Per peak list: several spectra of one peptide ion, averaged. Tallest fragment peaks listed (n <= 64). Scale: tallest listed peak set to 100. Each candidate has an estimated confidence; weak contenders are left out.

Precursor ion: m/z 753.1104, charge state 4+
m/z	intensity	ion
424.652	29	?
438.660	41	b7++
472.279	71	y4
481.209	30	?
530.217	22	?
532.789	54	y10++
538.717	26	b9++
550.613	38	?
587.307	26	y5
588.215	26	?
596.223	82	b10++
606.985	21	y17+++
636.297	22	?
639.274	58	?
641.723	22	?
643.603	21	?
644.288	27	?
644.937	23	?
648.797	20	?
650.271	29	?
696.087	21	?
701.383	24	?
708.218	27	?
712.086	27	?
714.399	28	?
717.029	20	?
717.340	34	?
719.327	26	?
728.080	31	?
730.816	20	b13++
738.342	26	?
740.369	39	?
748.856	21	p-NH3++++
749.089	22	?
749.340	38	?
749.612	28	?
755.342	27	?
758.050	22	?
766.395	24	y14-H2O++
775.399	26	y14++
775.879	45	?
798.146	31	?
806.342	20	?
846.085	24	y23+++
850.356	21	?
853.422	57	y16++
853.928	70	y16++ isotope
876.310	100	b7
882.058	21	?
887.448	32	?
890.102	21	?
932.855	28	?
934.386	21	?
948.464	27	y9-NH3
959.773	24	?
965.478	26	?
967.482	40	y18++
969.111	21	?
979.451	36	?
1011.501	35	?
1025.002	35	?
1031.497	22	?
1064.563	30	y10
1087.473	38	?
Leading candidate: NDDEHQHISDIGVANYHVGAHIDPLSR, 90%
Share of listed intensity explained: 37%
Bond coverage: 9 of 26
Source protein: DNA mismatch repair protein MSH2 (MUS1, Q9XGC9)
Protein positions: 792-818
Organism: Zea mays

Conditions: The biological source of the sample is Zea mays. Peptides were fragmented with CID.